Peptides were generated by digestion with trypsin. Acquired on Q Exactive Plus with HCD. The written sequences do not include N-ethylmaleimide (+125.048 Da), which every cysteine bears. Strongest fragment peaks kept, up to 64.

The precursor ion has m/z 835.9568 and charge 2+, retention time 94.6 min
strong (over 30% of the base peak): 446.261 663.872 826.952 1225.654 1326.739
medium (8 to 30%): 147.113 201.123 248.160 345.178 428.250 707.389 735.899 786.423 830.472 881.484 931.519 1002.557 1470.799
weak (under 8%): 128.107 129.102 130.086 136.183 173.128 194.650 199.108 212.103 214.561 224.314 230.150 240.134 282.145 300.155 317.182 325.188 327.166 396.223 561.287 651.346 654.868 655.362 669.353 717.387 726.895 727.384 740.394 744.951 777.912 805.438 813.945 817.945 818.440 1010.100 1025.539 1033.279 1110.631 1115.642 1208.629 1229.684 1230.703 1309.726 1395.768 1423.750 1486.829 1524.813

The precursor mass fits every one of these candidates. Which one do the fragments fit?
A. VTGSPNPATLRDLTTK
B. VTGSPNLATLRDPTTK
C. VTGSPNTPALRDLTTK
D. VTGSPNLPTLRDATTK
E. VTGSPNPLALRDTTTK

B.

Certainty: very strong, 99%
Peak labels: {"446.261": "y4", "1225.654": "b12", "663.872": "y12++", "1326.739": "y12", "826.952": "parent-H2O++", "786.423": "y15++", "1002.557": "y9", "735.899": "y14++", "931.519": "y8", "248.160": "y2", "428.250": "y4-H2O", "201.123": "b2", "1470.799": "y14", "345.178": "b4", "707.389": "y13++", "147.113": "y1", "830.472": "y7", "317.182": "a4", "212.103": "int. PN", "173.128": "a2", "300.155": "int. PTT", "717.387": "y6", "1423.750": "b14", "240.134": "b3-H2O", "129.102": "y1-H2O", "777.912": "y15-NH3++", "282.145": "int. PTT-H2O", "655.362": "y12-NH3++", "1229.684": "y11", "1115.642": "y10", "726.895": "y14-H2O++", "654.868": "y12-H2O++", "561.287": "y5", "230.150": "a3", "651.346": "b7-H2O", "669.353": "b7", "325.188": "int. PNL", "327.166": "b4-H2O", "1208.629": "b12-NH3", "1524.813": "b15", "1110.631": "b11", "199.108": "int. PT", "1395.768": "y13-H2O", "130.086": "y1-NH3", "727.384": "y14-NH3++", "740.394": "b8", "396.223": "int. PNLA"}